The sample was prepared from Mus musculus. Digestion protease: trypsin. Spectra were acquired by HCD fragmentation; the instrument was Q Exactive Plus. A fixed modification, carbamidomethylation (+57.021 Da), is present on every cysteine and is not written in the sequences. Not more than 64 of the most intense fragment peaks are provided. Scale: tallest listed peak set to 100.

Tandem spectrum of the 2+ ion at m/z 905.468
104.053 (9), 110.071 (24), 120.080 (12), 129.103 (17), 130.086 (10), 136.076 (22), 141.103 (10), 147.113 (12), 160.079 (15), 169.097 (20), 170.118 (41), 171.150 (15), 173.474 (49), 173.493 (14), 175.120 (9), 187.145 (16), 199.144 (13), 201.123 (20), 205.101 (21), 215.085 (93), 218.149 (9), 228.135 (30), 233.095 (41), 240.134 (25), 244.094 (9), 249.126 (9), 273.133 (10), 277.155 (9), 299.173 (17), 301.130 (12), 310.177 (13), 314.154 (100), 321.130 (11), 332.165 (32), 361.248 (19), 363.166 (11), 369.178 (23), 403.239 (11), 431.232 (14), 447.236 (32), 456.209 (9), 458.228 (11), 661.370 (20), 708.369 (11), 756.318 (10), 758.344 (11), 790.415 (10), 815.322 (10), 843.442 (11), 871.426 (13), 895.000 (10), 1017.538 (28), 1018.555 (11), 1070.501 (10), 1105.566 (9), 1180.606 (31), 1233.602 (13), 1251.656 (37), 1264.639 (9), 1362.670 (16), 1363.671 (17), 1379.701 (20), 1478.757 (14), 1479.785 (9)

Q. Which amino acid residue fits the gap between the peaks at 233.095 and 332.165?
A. The peaks are 99.070 apart, matching valine (V) with residue mass 99.068.

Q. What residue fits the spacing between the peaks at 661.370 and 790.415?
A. Delta = 129.045; match: glutamate (E) (residue mass 129.043).

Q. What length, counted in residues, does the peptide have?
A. Peptide length = 14 residues.

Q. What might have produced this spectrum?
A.
  MTVVQAYINEK(+86.04)HYK | 0.90

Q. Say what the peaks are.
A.
147.11,y1
310.18,y2
447.24,y3
661.37,y4
790.42,y5
1017.54,y7
1180.61,y8
1251.66,y9
1379.70,y10
1478.76,y11
233.10,b2
332.17,b3
431.23,b4
129.10,y1-18
130.09,y1-17
1362.67,y10-17
215.09,b2-18
314.15,b3-18
205.10,a2
403.24,a4
171.15,VV-28 internal
199.14,VV internal
201.12,TV internal
228.14,VQ internal
244.09,NE internal
273.13,HY-28 internal
277.16,YI internal
299.17,VQA internal
301.13,HY internal
363.17,QAY internal
458.23,NEK(+86.04) internal
104.05,Imm-M
110.07,Imm-H
136.08,Imm-Y
1363.67,y10-17 13C

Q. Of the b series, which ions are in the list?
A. b2, b3 and b4.

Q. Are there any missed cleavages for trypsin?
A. No.

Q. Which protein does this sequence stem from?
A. Plasma membrane calcium-transporting ATPase 1 (Atp2b1, G5E829), residues 485 to 498.

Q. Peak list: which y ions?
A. y1, y2, y3, y4, y5, y7, y8, y9, y10 and y11.